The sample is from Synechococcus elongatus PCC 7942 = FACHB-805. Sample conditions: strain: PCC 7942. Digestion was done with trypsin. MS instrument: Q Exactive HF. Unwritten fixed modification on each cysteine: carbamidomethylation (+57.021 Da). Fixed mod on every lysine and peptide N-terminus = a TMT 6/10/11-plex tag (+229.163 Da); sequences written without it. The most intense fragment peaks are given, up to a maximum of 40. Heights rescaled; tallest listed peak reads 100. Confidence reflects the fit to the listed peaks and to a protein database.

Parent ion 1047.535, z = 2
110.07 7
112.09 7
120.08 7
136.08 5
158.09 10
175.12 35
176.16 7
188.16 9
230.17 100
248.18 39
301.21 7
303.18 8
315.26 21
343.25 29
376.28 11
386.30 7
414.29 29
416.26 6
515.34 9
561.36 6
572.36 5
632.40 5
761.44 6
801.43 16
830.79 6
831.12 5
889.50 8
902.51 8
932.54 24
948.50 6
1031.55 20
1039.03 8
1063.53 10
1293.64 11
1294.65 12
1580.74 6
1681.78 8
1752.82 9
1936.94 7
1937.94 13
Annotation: imm R-NH3 112.09, imm F 120.08, y1-NH3 158.09, y1 175.12, intact tag 230.17, y3 303.18, a1 315.26, b1 343.25, a2 386.30, b2 414.29, y4 416.26, b3 515.34, b4 572.36, b6 801.43, y9 902.51, b7 948.50, y10 1031.55, p-NH3++ 1039.03, b8 1063.53, y12 1293.64, y12 iso1 1294.65
Proposed peptide: LATGNDFDESTGQIIAGR
Reliability: 99%
Monoisotopic mass: 2093.0592 Da | Cleavages seen: 11 of 17 | From protein: DNA topoisomerase 1 (topA, P34185) | Protein positions: 228-245 | Organism: Synechococcus elongatus | Neutral mass: 2093.055 Da | Order not shown by the fragments: N5-D6, S10-I14, A16-G17